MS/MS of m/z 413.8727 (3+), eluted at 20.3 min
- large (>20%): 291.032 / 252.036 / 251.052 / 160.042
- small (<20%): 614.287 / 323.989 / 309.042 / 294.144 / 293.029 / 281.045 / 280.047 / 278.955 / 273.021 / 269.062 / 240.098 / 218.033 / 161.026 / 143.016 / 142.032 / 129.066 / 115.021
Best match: QQQLQDSHQK [possible, 60%] / none of these [possible, 40%]
Fragment matches:
b2-NH3	240.098
y5	614.287

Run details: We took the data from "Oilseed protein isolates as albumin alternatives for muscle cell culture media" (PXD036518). Sample conditions: organism: Glycine max; material: soybean protein isolate; extract: alkaline extraction, acid precipitation, soluble at pH 7.2, ultrafiltration 3 kDa. The sample was digested using trypsin. Instrument used: Orbitrap Exploris 480. Fragmentation used: HCD.